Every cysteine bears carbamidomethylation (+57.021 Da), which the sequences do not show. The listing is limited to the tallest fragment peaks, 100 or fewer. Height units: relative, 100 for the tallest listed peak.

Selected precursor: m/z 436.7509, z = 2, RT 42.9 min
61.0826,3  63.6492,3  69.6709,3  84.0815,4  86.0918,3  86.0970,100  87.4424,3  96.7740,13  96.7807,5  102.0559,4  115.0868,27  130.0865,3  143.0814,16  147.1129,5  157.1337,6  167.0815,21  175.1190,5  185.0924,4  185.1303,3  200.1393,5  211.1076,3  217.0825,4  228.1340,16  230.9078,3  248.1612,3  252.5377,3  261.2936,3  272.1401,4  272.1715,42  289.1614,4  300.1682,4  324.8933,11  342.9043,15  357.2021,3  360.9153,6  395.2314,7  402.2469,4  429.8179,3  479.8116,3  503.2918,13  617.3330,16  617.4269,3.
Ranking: {"AALNTLNR": "99%"}
Mods: none
Share of listed intensity explained: 54%
Bonds covered: 6 of 7
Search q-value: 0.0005
Protein match: Flagellin (hag, P02968)
Measured neutral mass: 871.487 Da
Order not shown by the fragments: none
Fragment ions: 86.10 (L/I immonium), 115.09 (a2), 143.08 (b2), 157.13 (int(AL-CO)), 175.12 (y1), 185.13 (int(AL)), 200.14 (int(LN-CO)), 228.13 (int(LN)), 289.16 (y2), 300.17 (y5-H2O^2), 357.20 (y6-NH3^2), 402.25 (y3), 503.29 (y4), 617.33 (y5)

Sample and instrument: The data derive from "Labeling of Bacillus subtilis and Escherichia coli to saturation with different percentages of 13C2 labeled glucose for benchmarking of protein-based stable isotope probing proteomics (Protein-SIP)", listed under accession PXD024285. The study's record names Escherichia coli and Bacillus subtilis subsp. subtilis 6051-HGW. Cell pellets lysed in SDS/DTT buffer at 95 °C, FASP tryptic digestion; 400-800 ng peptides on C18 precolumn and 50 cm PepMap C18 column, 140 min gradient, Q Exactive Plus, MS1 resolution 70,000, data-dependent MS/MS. Conditions of this sample: strain: ATCC 6051; material: cells; medium: Bacillus minimal medium with glucose; treatment: glucose-2-13C labeling; dose: 0% 13C2 glucose (natural abundance). Protease: trypsin. Recorded with HCD fragmentation (instrument: Q Exactive Plus).